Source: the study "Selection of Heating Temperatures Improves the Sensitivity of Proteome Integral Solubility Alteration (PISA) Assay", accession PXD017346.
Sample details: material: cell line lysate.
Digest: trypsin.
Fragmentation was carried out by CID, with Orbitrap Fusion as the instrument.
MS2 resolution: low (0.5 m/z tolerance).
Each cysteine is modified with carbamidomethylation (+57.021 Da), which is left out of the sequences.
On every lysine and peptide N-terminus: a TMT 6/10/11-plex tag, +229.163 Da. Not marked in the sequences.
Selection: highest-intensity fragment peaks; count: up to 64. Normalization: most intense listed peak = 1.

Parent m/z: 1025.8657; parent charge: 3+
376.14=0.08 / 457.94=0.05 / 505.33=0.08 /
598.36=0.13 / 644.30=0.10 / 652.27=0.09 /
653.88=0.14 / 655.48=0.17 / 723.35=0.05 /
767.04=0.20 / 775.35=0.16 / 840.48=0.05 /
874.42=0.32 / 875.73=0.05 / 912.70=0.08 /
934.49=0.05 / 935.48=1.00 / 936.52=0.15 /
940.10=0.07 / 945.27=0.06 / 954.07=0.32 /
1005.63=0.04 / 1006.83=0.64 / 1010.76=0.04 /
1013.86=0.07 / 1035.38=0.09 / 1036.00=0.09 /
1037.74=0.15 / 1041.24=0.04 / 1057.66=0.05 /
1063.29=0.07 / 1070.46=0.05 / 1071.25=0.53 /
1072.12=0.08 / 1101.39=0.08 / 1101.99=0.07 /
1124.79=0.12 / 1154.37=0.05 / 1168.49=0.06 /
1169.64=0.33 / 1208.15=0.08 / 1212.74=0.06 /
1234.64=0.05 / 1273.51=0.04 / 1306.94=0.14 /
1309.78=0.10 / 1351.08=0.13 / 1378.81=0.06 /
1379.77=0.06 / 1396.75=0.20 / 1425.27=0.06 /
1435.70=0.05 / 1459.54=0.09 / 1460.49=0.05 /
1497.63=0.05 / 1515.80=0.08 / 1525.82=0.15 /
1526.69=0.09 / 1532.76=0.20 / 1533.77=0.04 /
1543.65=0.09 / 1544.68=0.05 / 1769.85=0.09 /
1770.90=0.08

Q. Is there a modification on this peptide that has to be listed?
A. No modification to report.

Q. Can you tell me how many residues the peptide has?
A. Length: 23 residues.

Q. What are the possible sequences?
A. TSLLMVYSQGSFPEHYAPSVFEK (prob. 99%)

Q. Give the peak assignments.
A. 505.33 y2+, 644.30 b4+, 652.27 y3+, 653.88 y9++, 655.48 b10++, 767.04 y11++, 775.35 b5+, 840.48 y12++, 874.42 b6+, 912.70 y14++, 935.48 y6+, 936.52 y6+ isotope, 954.07 b15++, 1006.83 y7+, 1035.38 b16++, 1037.74 b7+, 1071.25 b17++, 1124.79 b8+, 1169.64 y8+, 1212.74 b20++, 1234.64 b9-H2O+, 1273.51 y20++, 1306.94 y9+, 1309.78 b10+, 1351.08 b22++, 1378.81 b11-H2O+, 1379.77 b11-H2O+ isotope, 1396.75 b11+, 1435.70 y10+, 1515.80 y11-NH3+ or a12+, 1525.82 b12-H2O+, 1526.69 b12-H2O+ isotope, 1532.76 y11+, 1533.77 y11+ isotope, 1543.65 b12+, 1544.68 b12+ isotope, 1769.85 b14+, 1770.90 b14+ isotope

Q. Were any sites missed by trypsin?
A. None.

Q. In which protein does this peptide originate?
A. Rho-related GTP-binding protein RhoF (RHOF, Q9HBH0), residues 33 to 55.

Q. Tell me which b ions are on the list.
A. b4, b5, b6, b7, b8, b10, b11, b12, b14, b15, b16, b17, b20 and b22.

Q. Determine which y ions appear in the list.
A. y2, y3, y6, y7, y8, y9, y10, y11, y12, y14 and y20.